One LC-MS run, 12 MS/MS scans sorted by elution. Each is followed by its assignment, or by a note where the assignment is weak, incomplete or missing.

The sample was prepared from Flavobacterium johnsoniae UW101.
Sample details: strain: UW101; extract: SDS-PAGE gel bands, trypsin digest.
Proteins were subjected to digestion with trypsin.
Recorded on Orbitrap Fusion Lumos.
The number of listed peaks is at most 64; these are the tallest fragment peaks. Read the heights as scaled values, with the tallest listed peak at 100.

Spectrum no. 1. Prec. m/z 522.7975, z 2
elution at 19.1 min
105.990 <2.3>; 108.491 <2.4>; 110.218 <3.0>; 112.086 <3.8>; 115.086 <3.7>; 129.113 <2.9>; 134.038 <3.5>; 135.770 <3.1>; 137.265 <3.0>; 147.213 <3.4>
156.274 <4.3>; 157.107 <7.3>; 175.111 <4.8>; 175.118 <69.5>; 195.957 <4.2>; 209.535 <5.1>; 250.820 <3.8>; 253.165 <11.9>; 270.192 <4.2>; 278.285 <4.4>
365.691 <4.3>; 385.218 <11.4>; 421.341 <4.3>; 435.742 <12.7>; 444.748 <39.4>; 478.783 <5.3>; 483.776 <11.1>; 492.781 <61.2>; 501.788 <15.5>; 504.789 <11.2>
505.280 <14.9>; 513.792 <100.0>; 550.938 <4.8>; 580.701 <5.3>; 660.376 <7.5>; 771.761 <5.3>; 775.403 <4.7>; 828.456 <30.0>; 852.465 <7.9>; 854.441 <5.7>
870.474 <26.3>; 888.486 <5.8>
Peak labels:
ion	m/z
p-18^2+	513.792
y1	175.118
b7	870.474
b7^2+	435.742
b2-17	253.165
b3	385.218
b7-18	852.465
y5	660.376
y1-18	157.107
y6	775.403
b2	270.192
imm R-17	112.086
imm R	129.113
Putative peptide: IRDEISRR
P(correct): 70%

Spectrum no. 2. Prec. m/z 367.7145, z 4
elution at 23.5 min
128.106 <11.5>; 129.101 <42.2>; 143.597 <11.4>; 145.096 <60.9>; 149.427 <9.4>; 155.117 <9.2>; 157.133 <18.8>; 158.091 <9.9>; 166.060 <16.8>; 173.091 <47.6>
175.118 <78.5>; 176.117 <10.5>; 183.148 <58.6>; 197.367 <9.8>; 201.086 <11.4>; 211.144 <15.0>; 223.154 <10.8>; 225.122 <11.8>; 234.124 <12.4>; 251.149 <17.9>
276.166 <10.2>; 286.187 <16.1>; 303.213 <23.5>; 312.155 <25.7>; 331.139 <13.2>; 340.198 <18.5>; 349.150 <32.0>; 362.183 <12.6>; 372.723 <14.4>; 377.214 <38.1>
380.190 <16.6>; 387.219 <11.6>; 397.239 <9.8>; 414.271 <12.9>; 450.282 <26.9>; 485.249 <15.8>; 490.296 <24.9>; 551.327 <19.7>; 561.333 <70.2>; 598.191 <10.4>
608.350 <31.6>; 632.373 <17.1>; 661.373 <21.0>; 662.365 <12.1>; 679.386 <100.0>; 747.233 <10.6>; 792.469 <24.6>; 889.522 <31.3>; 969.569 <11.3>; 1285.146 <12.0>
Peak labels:
ion	m/z
y6	679.386
y1	175.118
y10-18^2+	561.333
int(PI-28)	183.148
int(AE-28)	173.091
int(TFK)	377.214
y5	608.350
y8	889.522
y3	450.282
b3-17	312.155
y7	792.469
y2	303.213
y6-18	661.373
y4	551.327
y6^2+	340.198
int(IH)	251.149
int(EIH)	380.190
y2-17	286.187
int(PI)	211.144
int(EIH-18)	362.183
y6-17	662.365
y2-17^2+	143.597
int(AE)	201.086
int(IH-28)	223.154
y4^2+	276.166
y1-17	158.091
Putative peptide: KAEIHPIAGTFKR
P(correct): 99%
Error: -4.7 ppm
From protein: Anthranilate synthase component 1 (Fjoh_4890, A5FA83)
Position in protein: 295-307

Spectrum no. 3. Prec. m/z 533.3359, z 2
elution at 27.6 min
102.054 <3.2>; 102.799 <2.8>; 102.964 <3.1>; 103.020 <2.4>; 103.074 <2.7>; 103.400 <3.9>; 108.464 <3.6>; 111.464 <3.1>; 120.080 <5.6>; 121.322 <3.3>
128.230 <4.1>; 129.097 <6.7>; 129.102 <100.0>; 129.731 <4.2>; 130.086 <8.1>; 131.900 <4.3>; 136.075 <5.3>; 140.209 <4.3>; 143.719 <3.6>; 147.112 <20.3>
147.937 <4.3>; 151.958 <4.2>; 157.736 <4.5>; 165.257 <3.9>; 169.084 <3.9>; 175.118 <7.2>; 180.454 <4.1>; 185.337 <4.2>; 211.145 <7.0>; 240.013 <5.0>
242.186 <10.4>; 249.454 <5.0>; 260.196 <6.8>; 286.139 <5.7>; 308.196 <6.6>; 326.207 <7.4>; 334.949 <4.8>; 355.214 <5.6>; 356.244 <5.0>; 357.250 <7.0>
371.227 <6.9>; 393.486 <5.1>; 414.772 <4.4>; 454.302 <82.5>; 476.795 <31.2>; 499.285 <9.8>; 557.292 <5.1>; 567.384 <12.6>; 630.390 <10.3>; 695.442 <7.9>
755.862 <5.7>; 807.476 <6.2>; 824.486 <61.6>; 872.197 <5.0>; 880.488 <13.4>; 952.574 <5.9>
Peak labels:
ion	m/z
y1-18	129.102
y4	454.302
y7	824.486
y8^2+	476.795
y1	147.112
y5	567.384
b2	242.186
b4	499.285
y1-17	130.086
y6	695.442
int(LP)	211.145
y3	357.250
b3	371.227
y2	260.196
int(LPP)	308.196
y8	952.574
b6^2+	355.214
imm E	102.054
Putative peptide: IKEQLPPLK
P(correct): 99%
Error: -2.0 ppm
From protein: Uncharacterized protein (Fjoh_0770, A5FLW3)
Position in protein: 87-95

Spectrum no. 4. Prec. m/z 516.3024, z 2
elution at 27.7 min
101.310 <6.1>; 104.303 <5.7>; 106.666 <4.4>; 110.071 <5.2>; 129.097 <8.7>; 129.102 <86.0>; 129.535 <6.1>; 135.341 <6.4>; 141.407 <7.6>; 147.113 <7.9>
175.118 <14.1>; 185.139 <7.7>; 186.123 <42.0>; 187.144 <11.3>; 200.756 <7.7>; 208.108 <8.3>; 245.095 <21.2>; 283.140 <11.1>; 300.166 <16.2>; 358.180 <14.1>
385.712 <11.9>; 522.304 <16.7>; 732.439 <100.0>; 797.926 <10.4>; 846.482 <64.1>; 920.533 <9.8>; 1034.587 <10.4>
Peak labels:
ion	m/z
y6	732.439
y7	846.482
b2	186.123
y4	522.304
b3	300.166
y1	175.118
b3-17	283.140
Putative peptide: GKNPLYALR
P(correct): 99%
Error: -2.1 ppm
From protein: Candidate alpha-glycosyltransferase Glycosyltransferase family 4 (Fjoh_0293, A5FN81)
Position in protein: 210-218

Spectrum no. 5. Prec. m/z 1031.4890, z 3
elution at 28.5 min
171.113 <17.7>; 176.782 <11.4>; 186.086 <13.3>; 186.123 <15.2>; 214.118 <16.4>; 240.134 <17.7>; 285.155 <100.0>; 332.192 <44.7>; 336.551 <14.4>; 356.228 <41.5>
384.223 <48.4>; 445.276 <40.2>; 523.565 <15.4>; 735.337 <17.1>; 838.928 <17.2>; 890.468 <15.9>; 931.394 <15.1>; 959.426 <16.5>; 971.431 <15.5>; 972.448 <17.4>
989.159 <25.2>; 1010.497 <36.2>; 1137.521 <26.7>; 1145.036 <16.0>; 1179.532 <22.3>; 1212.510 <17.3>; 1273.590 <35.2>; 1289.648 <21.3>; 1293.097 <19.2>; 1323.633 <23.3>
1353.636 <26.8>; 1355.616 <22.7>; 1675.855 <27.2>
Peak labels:
ion	m/z
b3	285.155
b4	384.223
y3	332.192
a4	356.228
y4	445.276
b12	1353.636
b22^2+	1137.521
b2	171.113
b18^2+	959.426
int(NV)	214.118
y8	890.468
int(NV-28)	186.123
int(AN)	186.086
Putative peptide: VANVVGHTM[+15.9949]QYHPHGDASIGDAM[+15.9949]VQIGQK
P(correct): 90%
Error: -4.9 ppm
From protein: DNA topoisomerase (ATP-hydrolyzing) (Fjoh_2475, A5FH14)
Position in protein: 112-140

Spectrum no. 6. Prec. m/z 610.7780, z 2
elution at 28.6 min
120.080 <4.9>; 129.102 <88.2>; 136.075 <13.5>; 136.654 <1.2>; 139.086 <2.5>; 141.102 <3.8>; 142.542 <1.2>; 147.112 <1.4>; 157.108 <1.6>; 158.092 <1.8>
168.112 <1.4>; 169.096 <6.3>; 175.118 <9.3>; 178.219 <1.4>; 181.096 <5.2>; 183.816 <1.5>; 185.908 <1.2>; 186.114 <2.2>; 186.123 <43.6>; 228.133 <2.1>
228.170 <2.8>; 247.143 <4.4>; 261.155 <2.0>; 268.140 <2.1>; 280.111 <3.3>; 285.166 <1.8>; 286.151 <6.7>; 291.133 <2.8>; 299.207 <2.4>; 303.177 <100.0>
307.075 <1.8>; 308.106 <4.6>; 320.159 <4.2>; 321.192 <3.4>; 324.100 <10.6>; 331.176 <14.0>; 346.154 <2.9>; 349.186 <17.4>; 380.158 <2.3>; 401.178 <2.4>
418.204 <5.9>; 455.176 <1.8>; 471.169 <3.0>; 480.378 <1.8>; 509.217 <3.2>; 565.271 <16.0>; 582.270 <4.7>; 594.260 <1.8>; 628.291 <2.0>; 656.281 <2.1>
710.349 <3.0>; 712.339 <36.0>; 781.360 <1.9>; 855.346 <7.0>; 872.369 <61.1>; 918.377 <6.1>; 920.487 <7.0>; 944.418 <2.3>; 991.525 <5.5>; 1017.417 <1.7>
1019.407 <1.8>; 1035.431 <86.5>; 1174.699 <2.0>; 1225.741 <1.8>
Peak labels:
ion	m/z
y2	303.177
y7	1035.431
y6	872.369
b2	186.123
y5	712.339
b3	349.186
y4	565.271
b3-18	331.176
imm Y	136.075
int(YC[+57.0215])	324.100
y1	175.118
y6-17	855.346
y2-17	286.151
b2-17	169.096
b7	918.377
y3	418.204
imm F	120.080
y8^2+	582.270
int(C[+57.0215]F)	308.106
a3	321.192
int(C[+57.0215]F-28)	280.111
b4	509.217
int(YC[+57.0215]F)	471.169
y3-17	401.178
b5	656.281
a5	628.291
int(C[+57.0215]FF)	455.176
y2-18	285.166
y1-17	158.092
y7-18	1017.417
y1-18	157.108
b2-18	168.112
Putative peptide: GKYC[+57.0215]FFDQR
P(correct): 99%
Error: -2.4 ppm
From protein: WavE lipopolysaccharide synthesis (Fjoh_0346, A5FN41)
Position in protein: 130-138

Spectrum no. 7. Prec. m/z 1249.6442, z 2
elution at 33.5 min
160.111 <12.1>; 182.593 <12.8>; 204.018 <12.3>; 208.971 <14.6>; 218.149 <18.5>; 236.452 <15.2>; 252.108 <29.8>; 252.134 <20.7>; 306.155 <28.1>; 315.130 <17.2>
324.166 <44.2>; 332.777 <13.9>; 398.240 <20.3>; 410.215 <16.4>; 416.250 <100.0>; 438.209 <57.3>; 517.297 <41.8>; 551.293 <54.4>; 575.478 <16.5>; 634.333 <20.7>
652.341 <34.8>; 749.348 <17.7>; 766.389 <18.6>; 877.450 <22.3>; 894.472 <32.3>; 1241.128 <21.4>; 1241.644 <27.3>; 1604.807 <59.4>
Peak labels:
ion	m/z
y4	416.250
y15	1604.807
b4	438.209
b5	551.293
b3	324.166
y5	517.297
b6	652.341
b8	894.472
int(HN)	252.108
b3-18	306.155
b8-17	877.450
p-17^2+	1241.128
b6-18	634.333
y4-18	398.240
b7	766.389
y2	218.149
int(NAE)	315.130
a4	410.215
Putative peptide: SVHNLTNKPLTSFDLNAETPTAK
P(correct): 90%
Error: -3.0 ppm
From protein: Cell division protein FtsZ (ftsZ, A5FIX1)
Position in protein: 351-373

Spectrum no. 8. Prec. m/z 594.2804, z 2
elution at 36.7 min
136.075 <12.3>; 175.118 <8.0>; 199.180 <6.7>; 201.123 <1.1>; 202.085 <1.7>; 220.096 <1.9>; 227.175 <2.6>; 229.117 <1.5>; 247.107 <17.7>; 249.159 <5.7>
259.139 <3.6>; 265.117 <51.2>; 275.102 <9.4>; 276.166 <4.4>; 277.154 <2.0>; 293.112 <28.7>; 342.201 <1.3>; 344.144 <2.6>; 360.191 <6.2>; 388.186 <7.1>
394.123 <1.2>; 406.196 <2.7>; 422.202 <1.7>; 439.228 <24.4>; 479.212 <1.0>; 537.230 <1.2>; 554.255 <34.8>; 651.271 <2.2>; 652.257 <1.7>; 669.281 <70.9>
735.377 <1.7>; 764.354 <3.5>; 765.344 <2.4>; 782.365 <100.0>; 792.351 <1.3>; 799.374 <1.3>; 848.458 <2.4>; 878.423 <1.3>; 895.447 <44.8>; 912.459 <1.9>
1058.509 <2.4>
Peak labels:
ion	m/z
y6	782.365
y5	669.281
a2	265.117
y7	895.447
y4	554.255
b2	293.112
y3	439.228
imm Y	136.075
b2-18	275.102
y1	175.118
b3-18	388.186
int(IL-28)	199.180
int(YI-28)	249.159
y2	276.166
y2-17	259.139
y6-18	764.354
b3	406.196
int(LDD)	344.144
int(IL)	227.175
y6-17	765.344
y8	1058.509
y5-18	651.271
int(YI)	277.154
y5-17	652.257
y3-17	422.202
int(LD)	229.117
y7-17	878.423
int(ILD)	342.201
y4-17	537.230
int(DDY)	394.123
int(LD-28)	201.123
Putative peptide: EYILDDYTR
P(correct): 99%
Error: -3.7 ppm
From protein: MG2 domain-containing protein (Fjoh_1434, A5FK07)
Position in protein: 376-384

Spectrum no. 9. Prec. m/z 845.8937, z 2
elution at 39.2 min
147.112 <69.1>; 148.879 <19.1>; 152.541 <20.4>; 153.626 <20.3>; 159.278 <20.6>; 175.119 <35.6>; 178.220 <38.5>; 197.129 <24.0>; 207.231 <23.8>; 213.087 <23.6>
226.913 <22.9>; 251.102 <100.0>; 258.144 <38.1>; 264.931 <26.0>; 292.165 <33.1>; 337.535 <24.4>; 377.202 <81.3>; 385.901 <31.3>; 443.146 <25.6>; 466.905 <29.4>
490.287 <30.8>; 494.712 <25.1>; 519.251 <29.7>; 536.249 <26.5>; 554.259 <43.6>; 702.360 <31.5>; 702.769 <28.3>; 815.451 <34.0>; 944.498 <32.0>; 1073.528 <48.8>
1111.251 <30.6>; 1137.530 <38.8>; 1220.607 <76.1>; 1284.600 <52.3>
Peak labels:
ion	m/z
a2	251.102
y3	377.202
y10-64	1220.607
y1	147.112
y10	1284.600
y9-64	1073.528
b4	554.259
y9	1137.530
y2-18	258.144
y7-64	815.451
y6-64	702.360
y4	490.287
b4-18	536.249
Putative peptide: DYKFEELM[+15.9949]EITEK
P(correct): 90%
Error: -4.7 ppm
From protein: Phospholipid/glycerol acyltransferase (Fjoh_0969, A5FLB1)
Position in protein: 224-236

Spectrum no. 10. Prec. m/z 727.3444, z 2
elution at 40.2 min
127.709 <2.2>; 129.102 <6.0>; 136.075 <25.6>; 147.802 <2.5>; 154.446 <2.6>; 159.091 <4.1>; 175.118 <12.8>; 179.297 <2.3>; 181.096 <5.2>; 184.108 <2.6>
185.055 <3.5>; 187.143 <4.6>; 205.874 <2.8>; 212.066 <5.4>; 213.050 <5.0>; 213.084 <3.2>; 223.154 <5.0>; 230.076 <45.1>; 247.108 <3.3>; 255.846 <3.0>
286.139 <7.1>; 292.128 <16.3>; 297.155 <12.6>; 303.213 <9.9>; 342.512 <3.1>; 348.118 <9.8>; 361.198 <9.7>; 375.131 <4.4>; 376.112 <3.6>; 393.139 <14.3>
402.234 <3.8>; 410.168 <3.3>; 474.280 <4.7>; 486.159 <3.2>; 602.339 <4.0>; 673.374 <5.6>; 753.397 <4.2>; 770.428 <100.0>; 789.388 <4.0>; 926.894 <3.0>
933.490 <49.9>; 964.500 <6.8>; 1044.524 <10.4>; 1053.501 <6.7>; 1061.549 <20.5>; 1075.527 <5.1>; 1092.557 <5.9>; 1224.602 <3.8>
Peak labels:
ion	m/z
y6	770.428
y7	933.490
b2	230.076
imm Y	136.075
y8	1061.549
int(YQ)	292.128
b3	393.139
y1	175.118
int(PAQ)	297.155
y8-17	1044.524
y2	361.198
y5	673.374
b2-18	212.066
b2-17	213.050
y3	474.280
b3-18	375.131
y6-17	753.397
imm W	159.091
y4	602.339
y9	1224.602
b3-17	376.112
Putative peptide: DNYQYPAQIWR
P(correct): 99%
Error: -3.0 ppm
From protein: Aminopeptidase N-like protein (Fjoh_1773, A5FJ10)
Position in protein: 688-698

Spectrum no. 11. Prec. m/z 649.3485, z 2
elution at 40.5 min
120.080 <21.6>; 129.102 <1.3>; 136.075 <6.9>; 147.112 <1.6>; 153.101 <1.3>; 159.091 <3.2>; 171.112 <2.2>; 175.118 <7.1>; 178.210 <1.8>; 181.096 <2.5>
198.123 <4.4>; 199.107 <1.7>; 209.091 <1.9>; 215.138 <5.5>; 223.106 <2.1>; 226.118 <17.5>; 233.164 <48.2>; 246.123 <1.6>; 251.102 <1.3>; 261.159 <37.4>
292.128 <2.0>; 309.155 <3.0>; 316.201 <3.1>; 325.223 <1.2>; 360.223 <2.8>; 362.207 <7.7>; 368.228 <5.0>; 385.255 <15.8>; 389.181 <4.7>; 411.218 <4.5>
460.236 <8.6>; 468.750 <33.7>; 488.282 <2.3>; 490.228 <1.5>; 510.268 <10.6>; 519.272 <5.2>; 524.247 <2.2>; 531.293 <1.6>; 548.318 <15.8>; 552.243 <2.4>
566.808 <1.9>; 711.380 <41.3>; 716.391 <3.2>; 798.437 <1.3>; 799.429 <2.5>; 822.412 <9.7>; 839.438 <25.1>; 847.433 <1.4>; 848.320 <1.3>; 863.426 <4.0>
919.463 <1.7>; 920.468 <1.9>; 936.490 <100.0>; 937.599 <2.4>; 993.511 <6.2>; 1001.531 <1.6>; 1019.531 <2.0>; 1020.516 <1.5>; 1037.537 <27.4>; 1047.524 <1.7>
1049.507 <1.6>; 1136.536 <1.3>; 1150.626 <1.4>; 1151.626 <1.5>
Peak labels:
ion	m/z
y7	936.490
a2	233.164
y5	711.380
b2	261.159
y7^2+	468.750
y8	1037.537
y6	839.438
imm F	120.080
int(PQ)	226.118
y3	385.255
y4	548.318
y8-18^2+	510.268
y6-17	822.412
y7-17^2+	460.236
b3	362.207
y1	175.118
imm Y	136.075
int(LT)	215.138
y8^2+	519.272
y3-17	368.228
int(PQY)	389.181
int(PQ-28)	198.123
int(TP-18)	181.096
int(PQYY)	552.243
int(TP-28)	171.112
int(QY)	292.128
y8-18	1019.531
y9-18^2+	566.808
y7-17 13C	920.468
y7-17	919.463
int(TP)	199.107
y4-17	531.293
y8-17	1020.516
y9 13C	1151.626
int(TPQY)	490.228
y9	1150.626
Putative peptide: FLTPQYYPLR
P(correct): 99%
Error: -3.2 ppm
From protein: Uncharacterized protein (Fjoh_2531, A5FGV4)
Position in protein: 372-381
Probable second peptide in the scan: YSWM[+15.9949]DIQAAAK, charge 2, m/z 650.30; its peaks: y1 147.112, b2 251.102, y4 360.223, y5 488.282, y7 716.391, y8 863.426, y9 1049.507, y10 1136.536

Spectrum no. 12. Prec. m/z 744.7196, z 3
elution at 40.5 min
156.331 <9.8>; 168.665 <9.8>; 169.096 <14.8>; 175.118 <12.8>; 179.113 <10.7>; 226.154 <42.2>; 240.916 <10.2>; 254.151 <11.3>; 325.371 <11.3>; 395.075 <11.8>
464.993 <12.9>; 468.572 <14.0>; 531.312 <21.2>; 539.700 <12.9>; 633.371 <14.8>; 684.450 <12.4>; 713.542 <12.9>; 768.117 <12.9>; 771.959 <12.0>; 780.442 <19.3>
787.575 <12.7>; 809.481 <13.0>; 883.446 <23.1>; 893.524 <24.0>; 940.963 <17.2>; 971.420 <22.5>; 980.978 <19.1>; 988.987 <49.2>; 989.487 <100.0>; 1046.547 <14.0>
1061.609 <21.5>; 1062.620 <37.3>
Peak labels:
ion	m/z
y7	893.524
b9	971.420
y9	1061.609
y9^2+	531.312
y6	780.442
y5	633.371
Putative peptide: YKGDGMYVGVTPALFINMKK
P(correct): 90%
Error: -5.1 ppm
From protein: Outer membrane protein beta-barrel domain-containing protein (Fjoh_1517, A5FJR6)
Position in protein: 131-150